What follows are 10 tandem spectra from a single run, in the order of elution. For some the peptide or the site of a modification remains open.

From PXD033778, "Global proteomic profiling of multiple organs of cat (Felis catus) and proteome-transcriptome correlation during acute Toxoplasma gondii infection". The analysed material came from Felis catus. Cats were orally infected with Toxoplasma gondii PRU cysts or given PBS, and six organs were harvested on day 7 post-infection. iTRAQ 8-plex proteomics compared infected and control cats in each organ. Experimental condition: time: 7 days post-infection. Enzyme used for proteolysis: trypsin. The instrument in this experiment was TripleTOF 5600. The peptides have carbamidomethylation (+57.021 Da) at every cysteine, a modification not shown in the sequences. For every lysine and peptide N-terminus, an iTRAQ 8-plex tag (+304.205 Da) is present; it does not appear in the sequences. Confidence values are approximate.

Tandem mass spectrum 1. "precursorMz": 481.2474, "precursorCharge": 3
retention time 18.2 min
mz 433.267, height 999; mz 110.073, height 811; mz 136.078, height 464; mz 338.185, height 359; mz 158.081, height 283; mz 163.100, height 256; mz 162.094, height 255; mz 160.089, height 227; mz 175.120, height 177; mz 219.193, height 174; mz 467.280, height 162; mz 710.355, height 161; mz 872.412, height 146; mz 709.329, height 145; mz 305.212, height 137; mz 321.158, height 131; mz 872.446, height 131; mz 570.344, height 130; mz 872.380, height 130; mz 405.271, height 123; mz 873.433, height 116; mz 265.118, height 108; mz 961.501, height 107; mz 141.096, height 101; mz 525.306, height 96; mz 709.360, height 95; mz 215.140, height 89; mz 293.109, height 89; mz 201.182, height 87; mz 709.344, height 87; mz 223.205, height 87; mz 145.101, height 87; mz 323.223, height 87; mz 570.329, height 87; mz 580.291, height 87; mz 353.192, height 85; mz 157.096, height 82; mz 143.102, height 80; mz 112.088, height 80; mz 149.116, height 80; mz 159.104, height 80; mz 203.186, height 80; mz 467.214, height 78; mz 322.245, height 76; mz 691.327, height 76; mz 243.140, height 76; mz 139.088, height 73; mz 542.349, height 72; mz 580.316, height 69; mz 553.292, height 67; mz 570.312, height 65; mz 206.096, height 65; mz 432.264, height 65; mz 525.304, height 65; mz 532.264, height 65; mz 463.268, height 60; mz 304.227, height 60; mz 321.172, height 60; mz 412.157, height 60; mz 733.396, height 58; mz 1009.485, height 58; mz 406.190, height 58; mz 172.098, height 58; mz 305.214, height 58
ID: QHYEIEYR
Certainty: 99%
Theoretical neutral mass: 1440.7304 Da; Precursor mass error: -7.0 ppm; Precursor neutral mass: 1440.720 Da
Assigned peaks:
* 175.120 = y1 +R
* 338.185 = y2 +Y
* 580.316 = y4 +IE
* 709.344 = y5 +E
* 872.412 = y6 +Y
* 1009.485 = y7 +H
* 433.267 = b1 +Q
* 570.329 = b2 +H
* 733.396 = b3 +Y
* 321.158 = y2-NH3
* 405.271 = a1
* 110.073 = imm H
* 112.088 = imm R-NH3
* 136.078 = imm Y
* 305.214 = whole tag

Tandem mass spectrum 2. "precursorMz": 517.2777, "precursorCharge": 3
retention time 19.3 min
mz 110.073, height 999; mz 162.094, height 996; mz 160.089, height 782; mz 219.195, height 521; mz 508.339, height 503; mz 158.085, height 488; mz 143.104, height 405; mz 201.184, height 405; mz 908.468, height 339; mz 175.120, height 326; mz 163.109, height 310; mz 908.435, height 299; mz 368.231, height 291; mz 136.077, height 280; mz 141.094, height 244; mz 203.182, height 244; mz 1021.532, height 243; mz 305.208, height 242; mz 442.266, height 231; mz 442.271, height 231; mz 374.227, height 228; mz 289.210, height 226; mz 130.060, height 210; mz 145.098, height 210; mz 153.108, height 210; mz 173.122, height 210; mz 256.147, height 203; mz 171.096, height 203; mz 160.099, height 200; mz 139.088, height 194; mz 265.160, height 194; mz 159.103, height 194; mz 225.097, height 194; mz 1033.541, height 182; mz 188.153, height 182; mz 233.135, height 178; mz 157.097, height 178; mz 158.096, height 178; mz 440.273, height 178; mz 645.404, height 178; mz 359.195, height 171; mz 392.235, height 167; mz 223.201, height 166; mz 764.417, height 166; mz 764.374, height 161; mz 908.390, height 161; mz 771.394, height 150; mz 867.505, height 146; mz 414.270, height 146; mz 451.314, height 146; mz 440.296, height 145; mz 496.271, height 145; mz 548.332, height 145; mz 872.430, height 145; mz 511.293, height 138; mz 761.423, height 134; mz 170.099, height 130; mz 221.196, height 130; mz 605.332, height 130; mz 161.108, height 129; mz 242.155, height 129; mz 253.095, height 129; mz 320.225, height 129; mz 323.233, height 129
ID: HSLGSSEYPLR
Certainty: 90%
Theoretical neutral mass: 1548.8203 Da; Precursor mass error: -5.8 ppm; Precursor neutral mass: 1548.811 Da
Assigned peaks:
* 175.120 = y1 +R
* 908.435 = y8
* 1021.532 = y9 +L
* 442.271 = b1 +H
* 265.160 = b2 2+ +S
* 368.231 = y3-NH3
* 511.293 = b2-H2O
* 256.147 = b2-H2O 2+
* 414.270 = a1
* 110.073 = imm H
* 136.077 = imm Y

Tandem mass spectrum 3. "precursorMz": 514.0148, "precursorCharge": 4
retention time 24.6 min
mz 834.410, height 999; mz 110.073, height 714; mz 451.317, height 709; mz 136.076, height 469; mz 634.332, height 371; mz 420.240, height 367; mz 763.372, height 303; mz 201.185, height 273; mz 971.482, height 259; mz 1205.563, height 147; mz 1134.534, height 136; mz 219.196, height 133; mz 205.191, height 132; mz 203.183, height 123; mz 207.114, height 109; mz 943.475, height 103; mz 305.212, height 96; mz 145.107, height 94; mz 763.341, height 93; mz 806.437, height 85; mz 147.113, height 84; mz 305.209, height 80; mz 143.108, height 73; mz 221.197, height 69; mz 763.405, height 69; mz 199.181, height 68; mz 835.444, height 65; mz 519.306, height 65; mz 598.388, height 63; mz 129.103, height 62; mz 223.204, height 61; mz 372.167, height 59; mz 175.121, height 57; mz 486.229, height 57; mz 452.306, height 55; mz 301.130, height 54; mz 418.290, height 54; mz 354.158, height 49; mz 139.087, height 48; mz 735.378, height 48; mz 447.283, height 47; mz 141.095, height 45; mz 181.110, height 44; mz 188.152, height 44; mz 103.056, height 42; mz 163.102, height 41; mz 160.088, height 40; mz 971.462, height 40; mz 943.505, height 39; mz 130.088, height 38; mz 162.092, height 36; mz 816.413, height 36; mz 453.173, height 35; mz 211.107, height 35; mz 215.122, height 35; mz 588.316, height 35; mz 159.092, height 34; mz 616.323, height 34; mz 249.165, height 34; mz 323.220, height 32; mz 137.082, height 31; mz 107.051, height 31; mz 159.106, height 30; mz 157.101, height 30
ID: DVDEAHYAYSFK
Certainty: 99%
Theoretical neutral mass: 2052.0414 Da; Precursor mass error: -5.5 ppm; Precursor neutral mass: 2052.030 Da
Assigned peaks:
* 451.317 = y1 +K
* 598.388 = y2 +F
* 420.240 = b1 +D
* 519.306 = b2 +V
* 634.332 = b3 +D
* 763.372 = b4 +E
* 834.410 = b5 +A
* 971.482 = b6 +H
* 1134.534 = b7 +Y
* 1205.563 = b8 +A
* 616.323 = b3-H2O
* 816.413 = b5-H2O
* 735.378 = a4
* 943.475 = a6
* 301.130 = int. HY
* 372.167 = int. AHY
* 453.173 = int. DEAH
* 110.073 = imm H
* 136.076 = imm Y
* 305.212 = whole tag

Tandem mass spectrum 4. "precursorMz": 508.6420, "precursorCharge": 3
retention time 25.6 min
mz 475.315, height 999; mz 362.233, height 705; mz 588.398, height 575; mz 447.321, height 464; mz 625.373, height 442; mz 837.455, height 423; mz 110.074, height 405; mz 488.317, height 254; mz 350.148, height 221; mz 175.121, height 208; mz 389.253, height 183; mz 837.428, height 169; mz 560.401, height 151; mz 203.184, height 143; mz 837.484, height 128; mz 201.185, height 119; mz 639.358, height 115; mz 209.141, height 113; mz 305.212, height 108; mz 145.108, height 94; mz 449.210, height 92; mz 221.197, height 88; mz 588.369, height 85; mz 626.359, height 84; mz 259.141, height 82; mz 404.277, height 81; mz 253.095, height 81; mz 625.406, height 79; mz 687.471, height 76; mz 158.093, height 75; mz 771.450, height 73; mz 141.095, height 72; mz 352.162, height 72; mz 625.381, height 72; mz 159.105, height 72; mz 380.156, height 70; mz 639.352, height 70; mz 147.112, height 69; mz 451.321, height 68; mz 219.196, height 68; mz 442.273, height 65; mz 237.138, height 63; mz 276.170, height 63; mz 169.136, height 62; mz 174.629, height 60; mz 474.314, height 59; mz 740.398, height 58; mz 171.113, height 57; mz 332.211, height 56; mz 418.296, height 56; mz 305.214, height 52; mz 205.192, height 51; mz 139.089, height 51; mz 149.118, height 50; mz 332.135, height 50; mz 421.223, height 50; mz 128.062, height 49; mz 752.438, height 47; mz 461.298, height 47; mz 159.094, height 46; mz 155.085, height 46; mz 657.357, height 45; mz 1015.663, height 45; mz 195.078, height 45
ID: GLLVPDHVITR
Certainty: 99%
Theoretical neutral mass: 1522.9138 Da; Precursor mass error: -6.3 ppm; Precursor neutral mass: 1522.904 Da
Assigned peaks:
* 175.121 = y1 +R
* 276.170 = y2 +T
* 389.253 = y3 +I
* 488.317 = y4 +V
* 625.381 = y5 +H
* 740.398 = y6 +D
* 837.455 = y7 +P
* 362.233 = b1 +G
* 475.315 = b2 +L
* 588.398 = b3 +L
* 687.471 = b4 +V
* 158.093 = y1-NH3
* 259.141 = y2-NH3
* 447.321 = a2
* 560.401 = a3
* 253.095 = int. DH
* 350.148 = int. PDH
* 352.162 = int. DHV
* 110.074 = imm H
* 305.212 = whole tag

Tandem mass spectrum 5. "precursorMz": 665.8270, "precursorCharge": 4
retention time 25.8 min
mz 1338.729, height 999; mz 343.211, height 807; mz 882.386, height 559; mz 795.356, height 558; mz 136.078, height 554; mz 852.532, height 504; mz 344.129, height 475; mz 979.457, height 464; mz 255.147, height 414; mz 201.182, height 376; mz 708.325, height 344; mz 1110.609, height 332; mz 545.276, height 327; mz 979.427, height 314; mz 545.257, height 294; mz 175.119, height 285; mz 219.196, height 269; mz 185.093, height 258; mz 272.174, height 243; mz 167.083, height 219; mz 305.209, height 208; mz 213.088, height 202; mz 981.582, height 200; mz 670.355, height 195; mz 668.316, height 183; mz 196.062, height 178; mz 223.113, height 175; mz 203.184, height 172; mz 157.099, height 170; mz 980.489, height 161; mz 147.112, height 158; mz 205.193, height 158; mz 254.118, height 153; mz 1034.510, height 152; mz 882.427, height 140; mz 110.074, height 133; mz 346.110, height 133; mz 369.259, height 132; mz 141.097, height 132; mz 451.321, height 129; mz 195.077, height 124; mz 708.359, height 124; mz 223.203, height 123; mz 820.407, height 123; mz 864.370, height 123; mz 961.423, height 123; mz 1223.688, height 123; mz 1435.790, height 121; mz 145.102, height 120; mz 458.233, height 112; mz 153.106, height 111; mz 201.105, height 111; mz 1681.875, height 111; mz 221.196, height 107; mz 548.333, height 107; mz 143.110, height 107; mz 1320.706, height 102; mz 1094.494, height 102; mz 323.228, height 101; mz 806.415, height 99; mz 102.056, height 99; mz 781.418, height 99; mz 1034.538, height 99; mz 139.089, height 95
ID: KDEELDPMDPSSYSDAPR
Certainty: 99%
Theoretical neutral mass: 2659.2897 Da; Precursor mass error: -4.1 ppm; Precursor neutral mass: 2659.279 Da
Assigned peaks:
* 175.119 = y1 +R
* 272.174 = y2 +P
* 343.211 = y3 +A
* 458.233 = y4 +D
* 545.276 = y5 +S
* 708.325 = y6 +Y
* 795.356 = y7 +S
* 882.386 = y8 +S
* 979.457 = y9 +P
* 1094.494 = y10 +D
* 369.259 = b1 2+ +K
* 852.532 = b2 +D
* 981.582 = b3 +E
* 1110.609 = b4 +E
* 1223.688 = b5 +L
* 1338.729 = b6 +D
* 1435.790 = b7 +P
* 1681.875 = b9 +MD
* 255.147 = y2-NH3
* 864.370 = y8-H2O
* 961.423 = y9-H2O
* 1320.706 = b6-H2O
* 167.083 = int. PS-H2O
* 185.093 = int. PS
* 213.088 = int. DP
* 344.129 = int. DPM
* 102.056 = imm E
* 136.078 = imm Y
* 305.209 = whole tag

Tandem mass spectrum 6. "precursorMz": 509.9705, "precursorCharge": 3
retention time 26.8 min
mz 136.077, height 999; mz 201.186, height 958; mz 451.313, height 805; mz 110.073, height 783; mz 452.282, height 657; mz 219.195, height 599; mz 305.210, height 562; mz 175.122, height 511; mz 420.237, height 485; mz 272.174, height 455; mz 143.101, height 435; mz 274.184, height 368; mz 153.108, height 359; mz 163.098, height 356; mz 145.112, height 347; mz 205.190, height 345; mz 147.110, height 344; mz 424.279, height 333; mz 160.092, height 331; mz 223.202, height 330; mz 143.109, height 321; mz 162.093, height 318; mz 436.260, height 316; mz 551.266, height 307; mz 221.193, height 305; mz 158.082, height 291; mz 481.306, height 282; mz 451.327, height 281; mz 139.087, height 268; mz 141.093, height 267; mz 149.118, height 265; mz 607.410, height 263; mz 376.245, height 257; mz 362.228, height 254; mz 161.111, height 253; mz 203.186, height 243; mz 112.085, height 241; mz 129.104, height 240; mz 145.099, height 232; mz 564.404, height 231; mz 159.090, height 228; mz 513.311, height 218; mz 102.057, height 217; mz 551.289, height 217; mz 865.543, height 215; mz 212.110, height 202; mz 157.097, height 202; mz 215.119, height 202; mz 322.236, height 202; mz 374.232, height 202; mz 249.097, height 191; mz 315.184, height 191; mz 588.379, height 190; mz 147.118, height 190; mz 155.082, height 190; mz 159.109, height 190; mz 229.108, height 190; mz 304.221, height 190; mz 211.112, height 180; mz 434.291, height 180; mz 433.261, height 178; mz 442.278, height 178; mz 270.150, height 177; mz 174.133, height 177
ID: none found
Precursor neutral mass: 1526.890 Da

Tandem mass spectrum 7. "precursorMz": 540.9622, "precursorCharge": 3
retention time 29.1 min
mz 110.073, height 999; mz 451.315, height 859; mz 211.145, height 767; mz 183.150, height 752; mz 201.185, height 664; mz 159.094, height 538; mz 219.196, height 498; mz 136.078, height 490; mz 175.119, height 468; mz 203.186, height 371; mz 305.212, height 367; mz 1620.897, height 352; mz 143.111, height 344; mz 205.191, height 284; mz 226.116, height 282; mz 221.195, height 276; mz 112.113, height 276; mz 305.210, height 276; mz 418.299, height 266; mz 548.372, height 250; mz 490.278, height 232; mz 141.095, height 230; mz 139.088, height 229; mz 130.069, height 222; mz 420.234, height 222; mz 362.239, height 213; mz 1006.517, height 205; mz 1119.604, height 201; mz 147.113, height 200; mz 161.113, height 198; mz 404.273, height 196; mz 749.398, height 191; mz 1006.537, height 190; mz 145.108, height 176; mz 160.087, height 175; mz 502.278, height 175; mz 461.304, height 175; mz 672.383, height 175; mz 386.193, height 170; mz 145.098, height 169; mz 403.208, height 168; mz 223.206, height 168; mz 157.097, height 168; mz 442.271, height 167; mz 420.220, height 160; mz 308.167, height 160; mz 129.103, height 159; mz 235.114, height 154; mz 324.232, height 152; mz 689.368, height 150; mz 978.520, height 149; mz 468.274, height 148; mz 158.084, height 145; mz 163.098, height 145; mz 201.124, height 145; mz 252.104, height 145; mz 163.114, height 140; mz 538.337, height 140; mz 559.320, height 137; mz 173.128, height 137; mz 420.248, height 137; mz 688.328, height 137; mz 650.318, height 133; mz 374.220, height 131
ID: RDEMLGLVPMR
Certainty: 90%
Theoretical neutral mass: 1619.8794 Da; Precursor mass error: -9.0 ppm; Precursor neutral mass: 1619.865 Da
Assigned peaks:
* 175.119 = y1 +R
* 403.208 = y3 +PM
* 502.278 = y4 +V
* 672.383 = y6 +GL
* 1006.537 = b6
* 1119.604 = b7 +L
* 386.193 = y3-NH3
* 559.320 = b2-NH3
* 305.210 = whole tag

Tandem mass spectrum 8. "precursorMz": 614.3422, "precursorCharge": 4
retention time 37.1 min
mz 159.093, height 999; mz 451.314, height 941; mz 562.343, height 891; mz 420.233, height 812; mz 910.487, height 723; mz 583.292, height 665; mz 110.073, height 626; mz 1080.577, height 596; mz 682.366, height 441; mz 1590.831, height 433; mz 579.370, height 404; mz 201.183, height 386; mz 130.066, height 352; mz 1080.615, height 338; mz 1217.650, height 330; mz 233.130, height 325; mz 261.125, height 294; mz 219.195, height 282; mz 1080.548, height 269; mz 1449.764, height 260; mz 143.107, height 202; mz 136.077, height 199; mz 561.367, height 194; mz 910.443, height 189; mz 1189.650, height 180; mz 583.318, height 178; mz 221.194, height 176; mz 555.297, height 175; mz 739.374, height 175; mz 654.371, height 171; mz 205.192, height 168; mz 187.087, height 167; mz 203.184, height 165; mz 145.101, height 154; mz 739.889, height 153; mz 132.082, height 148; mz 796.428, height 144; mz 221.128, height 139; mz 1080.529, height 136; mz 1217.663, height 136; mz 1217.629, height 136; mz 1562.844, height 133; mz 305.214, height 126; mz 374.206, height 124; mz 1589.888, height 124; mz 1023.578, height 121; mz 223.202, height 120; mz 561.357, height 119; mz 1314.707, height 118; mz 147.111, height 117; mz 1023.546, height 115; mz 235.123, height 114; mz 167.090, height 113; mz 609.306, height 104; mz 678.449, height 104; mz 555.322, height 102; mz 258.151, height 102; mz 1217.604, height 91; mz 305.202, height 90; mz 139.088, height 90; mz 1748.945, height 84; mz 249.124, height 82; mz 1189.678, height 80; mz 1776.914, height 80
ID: DYVLDLGHPYLWVQK
Certainty: 99%
Theoretical neutral mass: 2453.3568 Da; Precursor mass error: -7.0 ppm; Precursor neutral mass: 2453.340 Da
Assigned peaks:
* 451.314 = y1 +K
* 579.370 = y2 +Q
* 678.449 = y3 +V
* 420.233 = b1 +D
* 583.292 = b2 +Y
* 682.366 = b3 +V
* 910.487 = b5 +LD
* 1023.578 = b6 +L
* 1080.577 = b7 +G
* 1217.650 = b8 +H
* 1314.707 = b9 +P
* 739.374 = b10 2+ +Y
* 1590.831 = b11 +L
* 1776.914 = b12 +W
* 562.343 = y2-NH3
* 555.297 = a2
* 654.371 = a3
* 1189.650 = a8
* 1562.844 = a11
* 374.206 = int. PYL
* 110.073 = imm H
* 136.077 = imm Y
* 159.093 = imm W

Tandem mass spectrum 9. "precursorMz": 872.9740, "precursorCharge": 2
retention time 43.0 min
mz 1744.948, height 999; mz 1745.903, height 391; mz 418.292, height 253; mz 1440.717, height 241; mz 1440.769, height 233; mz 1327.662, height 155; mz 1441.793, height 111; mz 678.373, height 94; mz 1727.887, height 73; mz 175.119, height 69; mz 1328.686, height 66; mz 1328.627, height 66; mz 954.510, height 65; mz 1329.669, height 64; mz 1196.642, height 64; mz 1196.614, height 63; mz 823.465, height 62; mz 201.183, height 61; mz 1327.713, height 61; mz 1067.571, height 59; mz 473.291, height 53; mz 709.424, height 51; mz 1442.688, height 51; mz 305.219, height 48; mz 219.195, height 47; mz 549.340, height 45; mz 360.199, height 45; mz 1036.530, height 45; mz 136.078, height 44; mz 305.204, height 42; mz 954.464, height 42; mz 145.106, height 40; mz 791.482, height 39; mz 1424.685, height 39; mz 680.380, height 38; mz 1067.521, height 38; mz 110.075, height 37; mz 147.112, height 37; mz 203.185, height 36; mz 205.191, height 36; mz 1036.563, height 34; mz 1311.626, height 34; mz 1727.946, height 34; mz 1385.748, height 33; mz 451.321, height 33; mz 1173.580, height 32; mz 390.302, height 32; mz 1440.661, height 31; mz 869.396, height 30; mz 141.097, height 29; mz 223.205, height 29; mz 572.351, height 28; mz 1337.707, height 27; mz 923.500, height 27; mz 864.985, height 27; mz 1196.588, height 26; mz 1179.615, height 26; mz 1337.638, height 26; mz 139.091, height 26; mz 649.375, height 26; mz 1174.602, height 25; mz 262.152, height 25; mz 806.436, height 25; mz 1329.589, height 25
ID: LMEIMNHVLGQR
Certainty: 99%
Theoretical neutral mass: 1743.9431 Da; Precursor mass error: -5.5 ppm; Precursor neutral mass: 1743.933 Da
Assigned peaks:
* 175.119 = y1 +R
* 360.199 = y3 +GQ
* 473.291 = y4 +L
* 572.351 = y5 +V
* 709.424 = y6 +H
* 823.465 = y7 +N
* 954.510 = y8 +M
* 1067.571 = y9 +I
* 1196.614 = y10 +E
* 1327.662 = y11 +M
* 418.292 = b1 +L
* 549.340 = b2 +M
* 678.373 = b3 +E
* 1036.563 = b6 +IMN
* 1385.748 = b9 +HVL
* 806.436 = y7-NH3
* 1179.615 = y10-NH3
* 390.302 = a1
* 1744.948 = precursor

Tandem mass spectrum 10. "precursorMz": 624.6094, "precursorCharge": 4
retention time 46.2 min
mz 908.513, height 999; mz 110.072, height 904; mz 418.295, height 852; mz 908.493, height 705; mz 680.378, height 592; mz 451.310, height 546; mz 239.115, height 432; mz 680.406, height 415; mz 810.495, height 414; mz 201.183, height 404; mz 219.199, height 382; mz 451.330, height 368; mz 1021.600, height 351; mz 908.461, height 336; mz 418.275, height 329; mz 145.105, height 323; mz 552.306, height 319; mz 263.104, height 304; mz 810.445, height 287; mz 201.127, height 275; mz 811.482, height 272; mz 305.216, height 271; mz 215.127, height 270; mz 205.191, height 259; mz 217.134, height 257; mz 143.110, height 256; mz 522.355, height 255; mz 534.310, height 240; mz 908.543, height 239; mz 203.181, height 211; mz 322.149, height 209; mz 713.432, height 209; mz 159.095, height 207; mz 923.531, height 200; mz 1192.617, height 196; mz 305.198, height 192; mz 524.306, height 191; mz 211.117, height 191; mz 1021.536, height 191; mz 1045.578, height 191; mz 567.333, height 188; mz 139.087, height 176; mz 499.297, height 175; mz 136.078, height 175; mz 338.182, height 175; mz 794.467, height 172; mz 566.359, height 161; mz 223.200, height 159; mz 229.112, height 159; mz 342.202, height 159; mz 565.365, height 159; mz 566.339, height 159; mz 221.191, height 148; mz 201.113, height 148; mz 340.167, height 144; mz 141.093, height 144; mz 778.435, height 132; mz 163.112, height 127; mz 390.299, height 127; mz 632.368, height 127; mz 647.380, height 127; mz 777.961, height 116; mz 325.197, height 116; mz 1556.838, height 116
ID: IFDLDILVTHTLPFDK
Certainty: 90%
Theoretical neutral mass: 2494.4297 Da; Precursor mass error: -8.5 ppm; Precursor neutral mass: 2494.408 Da
Assigned peaks:
* 451.310 = y1 +K
* 566.339 = y2 +D
* 810.445 = y4 +PF
* 923.531 = y5 +L
* 794.467 = y11 2+
* 908.543 = y13 2+ +LD
* 418.295 = b1 +I
* 565.365 = b2 +F
* 680.378 = b3 +D
* 908.493 = b5 +LD
* 1021.600 = b6 +I
* 777.961 = b11-H2O 2+
* 390.299 = a1
* 338.182 = int. VTH
* 342.202 = int. LDI
* 110.072 = imm H